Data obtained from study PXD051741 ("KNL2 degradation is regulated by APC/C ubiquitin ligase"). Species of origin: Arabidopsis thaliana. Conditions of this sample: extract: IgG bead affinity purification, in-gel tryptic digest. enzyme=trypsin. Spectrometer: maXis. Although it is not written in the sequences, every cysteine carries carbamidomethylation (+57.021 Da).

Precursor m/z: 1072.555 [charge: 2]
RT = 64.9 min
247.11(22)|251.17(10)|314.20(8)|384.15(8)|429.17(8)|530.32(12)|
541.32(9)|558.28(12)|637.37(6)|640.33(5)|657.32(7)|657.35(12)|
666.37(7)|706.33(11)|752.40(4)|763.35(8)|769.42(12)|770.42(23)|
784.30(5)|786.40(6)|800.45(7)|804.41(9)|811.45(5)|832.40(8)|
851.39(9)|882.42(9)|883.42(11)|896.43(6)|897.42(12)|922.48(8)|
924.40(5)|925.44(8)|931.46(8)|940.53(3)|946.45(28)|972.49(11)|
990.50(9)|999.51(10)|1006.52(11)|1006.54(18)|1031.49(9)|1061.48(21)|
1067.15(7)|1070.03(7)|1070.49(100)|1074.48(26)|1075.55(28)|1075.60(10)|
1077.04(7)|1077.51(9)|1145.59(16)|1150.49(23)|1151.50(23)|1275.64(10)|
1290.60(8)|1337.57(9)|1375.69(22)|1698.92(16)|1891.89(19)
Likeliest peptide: IFEFLHGSTIETPIINQAN (fair, 80%)
Measured neutral mass: 2143.095 Da
Annotation: y7 769.42; y9 999.51; y15(2+) 804.41; b8 931.46; b10 1145.59; b12 1375.69; b15 1698.92; b18(2+) 1006.52; y4-17 429.17; y7-17 752.40